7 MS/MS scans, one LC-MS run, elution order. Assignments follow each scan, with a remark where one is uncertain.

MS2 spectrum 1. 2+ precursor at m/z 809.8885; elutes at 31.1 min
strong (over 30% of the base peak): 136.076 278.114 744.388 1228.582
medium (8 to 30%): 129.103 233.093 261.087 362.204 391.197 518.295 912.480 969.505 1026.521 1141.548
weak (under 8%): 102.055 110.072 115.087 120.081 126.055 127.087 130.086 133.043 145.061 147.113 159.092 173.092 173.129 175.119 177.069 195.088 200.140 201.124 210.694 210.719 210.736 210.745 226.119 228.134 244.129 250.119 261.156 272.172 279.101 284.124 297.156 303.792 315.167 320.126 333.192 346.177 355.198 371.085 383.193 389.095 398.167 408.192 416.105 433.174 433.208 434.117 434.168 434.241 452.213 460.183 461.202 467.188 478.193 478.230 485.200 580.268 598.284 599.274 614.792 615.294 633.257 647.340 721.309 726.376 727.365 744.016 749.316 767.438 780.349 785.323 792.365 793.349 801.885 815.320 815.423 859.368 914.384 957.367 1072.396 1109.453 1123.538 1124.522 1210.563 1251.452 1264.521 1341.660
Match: YNISN[Deamidated]GGPAPEGVTNK (confidence 99%)
Elemental formula: C69H107N19O26
Protein match: phosphoglucomutase (alpha-D-glucose-1,6-bisphosphate-dependent) (LOC116307973, A0A6P8J8R7)
Residues: 130-145
Assignments: [(102.055, "immonium E"), (129.103, "y1-H2O"), (130.086, "y1-NH3"), (136.076, "immonium Y"), (147.113, "y1"), (173.129, "IS-CO internal"), (200.140, "NI-CO internal"), (201.124, "IS internal"), (226.119, "GPA internal"), (228.134, "NI internal"), (244.129, "y2-NH3"), (250.119, "a2"), (261.087, "b2-NH3"), (261.156, "y2"), (278.114, "b2"), (284.124, "PEG internal"), (297.156, "NIS-H2O internal"), (315.167, "NIS internal"), (362.204, "y3"), (383.193, "PEGV internal"), (391.197, "b3"), (452.213, "PAPEG internal"), (461.202, "b4-NH3"), (478.230, "b4"), (518.295, "y5"), (598.284, "PEGVTN internal"), (614.792, "y13 2+"), (615.294, "y13 2+ isotope"), (633.257, "b6-NH3"), (647.340, "y6"), (726.376, "y7-H2O"), (727.365, "y7-NH3"), (744.388, "y7"), (815.423, "y8"), (912.480, "y9"), (969.505, "y10"), (1026.521, "y11"), (1123.538, "y12-H2O"), (1124.522, "y12-NH3"), (1141.548, "y12"), (1210.563, "y13-H2O"), (1228.582, "y13"), (1341.660, "y14")]

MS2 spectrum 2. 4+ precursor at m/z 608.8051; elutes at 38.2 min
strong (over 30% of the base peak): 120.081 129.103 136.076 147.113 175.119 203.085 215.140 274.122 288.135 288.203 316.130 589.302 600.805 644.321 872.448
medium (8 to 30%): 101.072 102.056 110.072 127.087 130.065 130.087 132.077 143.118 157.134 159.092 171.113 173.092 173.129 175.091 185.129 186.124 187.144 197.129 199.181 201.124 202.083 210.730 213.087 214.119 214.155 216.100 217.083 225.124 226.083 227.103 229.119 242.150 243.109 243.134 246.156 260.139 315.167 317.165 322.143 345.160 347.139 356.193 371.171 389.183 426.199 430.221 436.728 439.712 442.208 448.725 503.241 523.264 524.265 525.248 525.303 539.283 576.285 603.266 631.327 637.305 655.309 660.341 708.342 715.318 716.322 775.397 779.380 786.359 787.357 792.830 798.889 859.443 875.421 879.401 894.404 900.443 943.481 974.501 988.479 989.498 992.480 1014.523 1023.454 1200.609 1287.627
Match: QLYHPEQLITGKEDAANNYAR picked at isotope +1 (confidence 75%) / Q[Deamidated]LYHPEQLITGKEDAANNYAR (confidence 15%) / QLYHPEQ[Deamidated]LITGKEDAANNYAR (confidence 5%)
Protein match: Tubulin alpha chain (LOC116300990, A0A6P8IGD7)
Residues: 85-105
Assignments for the leading candidate: [(101.072, "a1"), (102.056, "immonium E"), (110.072, "immonium H"), (136.076, "immonium Y"), (175.119, "y1"), (214.155, "a2"), (225.124, "b2-NH3"), (242.150, "b2"), (246.156, "y2"), (439.712, "b7-H2O 2+"), (523.264, "y4"), (524.265, "b4-H2O"), (525.248, "b4-NH3"), (637.305, "y5"), (655.309, "y12 2+"), (708.342, "y6"), (779.380, "y7"), (879.401, "b7-NH3"), (894.404, "y8"), (992.480, "b8-NH3"), (1023.454, "y9")]

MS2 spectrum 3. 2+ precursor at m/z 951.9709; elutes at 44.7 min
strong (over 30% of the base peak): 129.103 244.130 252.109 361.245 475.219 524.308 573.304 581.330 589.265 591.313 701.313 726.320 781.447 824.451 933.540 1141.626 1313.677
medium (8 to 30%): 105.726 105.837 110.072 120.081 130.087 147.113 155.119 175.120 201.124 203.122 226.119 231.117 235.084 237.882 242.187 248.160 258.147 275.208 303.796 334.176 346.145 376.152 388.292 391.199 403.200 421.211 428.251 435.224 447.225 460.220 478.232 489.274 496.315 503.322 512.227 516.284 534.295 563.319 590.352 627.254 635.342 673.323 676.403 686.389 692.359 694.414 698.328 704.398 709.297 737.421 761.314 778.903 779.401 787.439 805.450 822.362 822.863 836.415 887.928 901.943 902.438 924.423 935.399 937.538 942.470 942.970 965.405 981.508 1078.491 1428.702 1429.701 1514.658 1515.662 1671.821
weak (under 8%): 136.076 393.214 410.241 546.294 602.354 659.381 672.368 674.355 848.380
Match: VMDKDGDGFISFSDLKK picked at isotope +1 (confidence 99%)
Elemental formula: C84H132N20O28S
Protein match: Calmodulin-like isoform X1 (LOC116309065, A0A6P8J5S5)
Residues: 127-143
Assignments: [(120.081, "immonium F"), (129.103, "y1-H2O"), (130.087, "y1-NH3"), (147.113, "y1"), (203.122, "a2"), (231.117, "b2"), (275.208, "y2"), (346.145, "b3"), (388.292, "y3"), (435.224, "ISFS internal"), (503.322, "y4"), (534.295, "y9-NH3 2+"), (589.265, "b5"), (590.352, "y5"), (737.421, "y6"), (761.314, "b7"), (778.903, "y14 2+"), (779.401, "y14 2+ isotope"), (824.451, "y7"), (836.415, "y15 2+"), (901.943, "y16 2+"), (902.438, "y16 2+ isotope"), (937.538, "y8"), (942.470, "p-H2O 2+"), (942.970, "p-H2O 2+ isotope"), (965.405, "b9"), (1078.491, "b10"), (1141.626, "y10"), (1313.677, "y12"), (1428.702, "y13"), (1429.701, "y13 isotope"), (1514.658, "b14"), (1515.662, "b14 isotope"), (1671.821, "y15")]

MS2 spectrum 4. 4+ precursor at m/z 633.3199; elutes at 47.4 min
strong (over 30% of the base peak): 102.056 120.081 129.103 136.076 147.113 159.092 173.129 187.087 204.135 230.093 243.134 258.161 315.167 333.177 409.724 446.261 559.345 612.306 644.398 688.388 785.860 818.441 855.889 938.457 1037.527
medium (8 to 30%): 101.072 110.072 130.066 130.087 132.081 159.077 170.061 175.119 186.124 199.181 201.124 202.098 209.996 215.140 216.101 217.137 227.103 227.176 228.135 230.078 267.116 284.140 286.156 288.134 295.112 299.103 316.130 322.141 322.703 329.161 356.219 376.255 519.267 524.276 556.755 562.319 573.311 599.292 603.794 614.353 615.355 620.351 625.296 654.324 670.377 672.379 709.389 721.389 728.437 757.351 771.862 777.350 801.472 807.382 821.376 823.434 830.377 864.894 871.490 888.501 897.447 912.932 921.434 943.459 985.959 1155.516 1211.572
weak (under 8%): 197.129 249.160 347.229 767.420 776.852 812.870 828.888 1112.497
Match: WETEDKVSHVSTGGGASLELLEGK picked at isotope +1 (confidence 99%)
Elemental formula: C109H173N29O40
Protein match: Phosphoglycerate kinase (LOC116299999, A0A6P8IBD6)
Residues: 381-404
Assignments: [(102.056, "immonium E"), (110.072, "immonium H"), (129.103, "y1-H2O"), (130.087, "y1-NH3"), (147.113, "y1"), (159.092, "immonium W"), (186.124, "y2-H2O"), (204.135, "y2"), (288.134, "a2"), (315.167, "y3-H2O"), (316.130, "b2"), (333.177, "y3"), (356.219, "LEL internal"), (446.261, "y4"), (556.755, "b9 2+"), (559.345, "y5"), (670.377, "y6-H2O"), (688.388, "y6"), (757.351, "b14 2+"), (776.852, "b15-H2O 2+"), (777.350, "b15-NH3 2+"), (785.860, "b15 2+"), (801.472, "y7"), (812.870, "b16-NH3 2+"), (821.376, "b16 2+"), (855.889, "b17-H2O 2+"), (864.894, "b17 2+"), (888.501, "y8"), (912.932, "b18-NH3 2+"), (921.434, "b18 2+"), (985.959, "b19 2+"), (1112.497, "b9"), (1211.572, "b10")]

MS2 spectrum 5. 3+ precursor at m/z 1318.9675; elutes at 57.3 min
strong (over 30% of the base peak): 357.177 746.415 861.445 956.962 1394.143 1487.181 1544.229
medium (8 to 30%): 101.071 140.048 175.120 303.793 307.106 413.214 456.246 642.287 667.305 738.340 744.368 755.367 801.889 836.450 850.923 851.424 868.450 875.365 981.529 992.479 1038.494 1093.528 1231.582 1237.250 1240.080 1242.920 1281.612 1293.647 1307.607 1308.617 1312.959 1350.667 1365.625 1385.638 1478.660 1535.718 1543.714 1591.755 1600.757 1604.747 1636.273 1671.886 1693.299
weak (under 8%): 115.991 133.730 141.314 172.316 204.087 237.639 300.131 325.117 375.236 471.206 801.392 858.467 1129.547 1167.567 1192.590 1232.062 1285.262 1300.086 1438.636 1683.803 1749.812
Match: IDQVNNAIIWGNHSSTQYPDVNHGTVTMNGSEVSIR picked at isotope +1 (confidence 95%)
Elemental formula: C168H261N51O58S
Protein match: Malate dehydrogenase (LOC116288374, A0A6P8HEL0)
Residues: 175-210
Assignments: [(101.071, "immonium Q"), (175.120, "y1"), (300.131, "NNA internal"), (357.177, "b3"), (375.236, "y3"), (413.214, "NNAI internal"), (456.246, "b4"), (667.305, "b6-NH3"), (738.340, "b7-NH3"), (744.368, "y14 2+"), (755.367, "b7"), (801.392, "y15 2+"), (801.889, "y15 2+ isotope"), (850.923, "y16 2+"), (851.424, "b8-NH3"), (861.445, "y8"), (868.450, "b8"), (956.962, "y18 2+"), (981.529, "b9"), (992.479, "y9"), (1038.494, "y19 2+"), (1093.528, "y10"), (1192.590, "y11"), (1231.582, "y23-NH3 2+"), (1240.080, "y23 2+"), (1293.647, "y12"), (1300.086, "y24-NH3 2+"), (1308.617, "y24 2+"), (1312.959, "p-NH3 3+"), (1350.667, "y13"), (1365.625, "y25 2+"), (1385.638, "y26-NH3 2+"), (1394.143, "y26 2+"), (1478.660, "y27-NH3 2+"), (1487.181, "y27 2+"), (1543.714, "y28 2+"), (1544.229, "y28 2+ isotope"), (1591.755, "y29-NH3 2+"), (1683.803, "y16-NH3"), (1749.812, "y32 2+")]

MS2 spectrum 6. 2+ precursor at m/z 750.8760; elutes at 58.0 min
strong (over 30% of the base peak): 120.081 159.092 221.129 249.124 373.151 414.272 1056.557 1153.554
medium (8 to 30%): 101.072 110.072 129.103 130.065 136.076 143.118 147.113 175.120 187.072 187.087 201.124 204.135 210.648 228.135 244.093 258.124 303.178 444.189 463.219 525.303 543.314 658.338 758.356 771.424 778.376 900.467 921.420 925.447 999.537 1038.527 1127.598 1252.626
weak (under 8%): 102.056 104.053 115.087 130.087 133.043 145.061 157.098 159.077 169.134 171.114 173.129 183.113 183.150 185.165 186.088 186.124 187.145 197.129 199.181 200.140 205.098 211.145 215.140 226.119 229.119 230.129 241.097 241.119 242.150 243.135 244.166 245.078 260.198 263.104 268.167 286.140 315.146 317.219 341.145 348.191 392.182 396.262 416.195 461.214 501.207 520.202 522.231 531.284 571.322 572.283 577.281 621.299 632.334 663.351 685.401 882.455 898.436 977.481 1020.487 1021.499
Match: GEWAGVELDEPLGK picked at isotope +1 (confidence 99%)
Elemental formula: C67H102N16O23
Protein match: CAP-Gly domain-containing linker protein 1-like (LOC116296118, A0A6P8I5A1)
Residues: 267-280
Assignments: [(102.056, "immonium E"), (129.103, "y1-H2O"), (130.087, "y1-NH3"), (147.113, "y1"), (159.077, "a2"), (159.092, "immonium W"), (186.124, "y2-H2O"), (187.072, "b2"), (204.135, "y2"), (228.135, "AGV internal"), (268.167, "PLG internal"), (286.140, "GVE internal"), (315.146, "WAG internal"), (317.219, "y3"), (373.151, "b3"), (396.262, "y4-H2O"), (414.272, "y4"), (416.195, "a4"), (444.189, "b4"), (501.207, "b5"), (525.303, "y5-H2O"), (543.314, "y5"), (658.338, "y6"), (771.424, "y7"), (882.455, "y8-H2O"), (900.467, "y8"), (999.537, "y9"), (1056.557, "y10"), (1127.598, "y11")]

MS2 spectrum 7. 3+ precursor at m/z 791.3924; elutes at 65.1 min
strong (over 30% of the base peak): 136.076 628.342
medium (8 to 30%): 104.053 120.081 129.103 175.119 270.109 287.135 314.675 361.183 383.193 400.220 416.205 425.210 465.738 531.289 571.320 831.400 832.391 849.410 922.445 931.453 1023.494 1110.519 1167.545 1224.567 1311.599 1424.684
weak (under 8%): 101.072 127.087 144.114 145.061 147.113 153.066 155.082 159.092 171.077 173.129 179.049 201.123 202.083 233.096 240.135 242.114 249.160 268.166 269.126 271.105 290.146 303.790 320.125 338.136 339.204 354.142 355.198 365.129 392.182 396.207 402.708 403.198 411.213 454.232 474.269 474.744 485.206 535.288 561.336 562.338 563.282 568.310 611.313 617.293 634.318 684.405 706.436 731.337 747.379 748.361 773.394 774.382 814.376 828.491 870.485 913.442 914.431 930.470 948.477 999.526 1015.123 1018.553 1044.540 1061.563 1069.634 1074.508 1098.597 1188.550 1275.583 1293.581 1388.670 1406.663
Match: [Carbamyl]-KDLYANTVLSGGSTMYPGIADR (confidence 90%)
Elemental formula: C102H162N28O35S
Assignments: [(104.053, "immonium M"), (127.087, "PG-CO internal"), (136.076, "immonium Y"), (144.114, "a1"), (145.061, "SG internal"), (155.082, "PG internal"), (173.129, "TV-CO internal"), (175.119, "y1"), (201.123, "TV internal"), (202.083, "SGG internal"), (233.096, "TM internal"), (268.166, "PGI internal"), (269.126, "b2-H2O"), (270.109, "b2-NH3"), (287.135, "b2"), (290.146, "y2"), (314.675, "y6 2+"), (339.204, "PGIA internal"), (361.183, "y3"), (383.193, "b3-NH3"), (392.182, "DLY internal"), (396.207, "y7 2+"), (400.220, "b3"), (416.205, "b7-H2O 2+"), (425.210, "b7 2+"), (454.232, "PGIAD internal"), (465.738, "b8-H2O 2+"), (474.269, "y4"), (474.744, "b8 2+"), (531.289, "y5"), (535.288, "a4"), (563.282, "b4"), (611.313, "y6-NH3"), (617.293, "b5-NH3"), (628.342, "y6"), (634.318, "b5"), (731.337, "b6-NH3"), (748.361, "b6"), (773.394, "y7-H2O"), (774.382, "y7-NH3"), (831.400, "b7-H2O"), (832.391, "b7-NH3"), (849.410, "b7"), (922.445, "y8"), (930.470, "b8-H2O"), (931.453, "b8-NH3"), (948.477, "b8"), (1023.494, "y9"), (1044.540, "b9-NH3"), (1061.563, "b9"), (1110.519, "y10"), (1167.545, "y11"), (1224.567, "y12"), (1293.581, "y13-H2O"), (1311.599, "y13"), (1406.663, "y14-H2O"), (1424.684, "y14")]

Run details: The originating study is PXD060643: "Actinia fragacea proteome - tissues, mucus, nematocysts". Origin (species): Actinia fragacea. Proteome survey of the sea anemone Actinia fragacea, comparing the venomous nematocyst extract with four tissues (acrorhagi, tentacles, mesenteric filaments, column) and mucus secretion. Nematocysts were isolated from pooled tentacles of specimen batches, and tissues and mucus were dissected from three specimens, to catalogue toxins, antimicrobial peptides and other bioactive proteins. Recorded for this sample: extract: SDT buffer protein extract, trypsin digest. Protease for the digest: trypsin. The mass spectrometer used was Q Exactive HF, with HCD as the fragmentation method.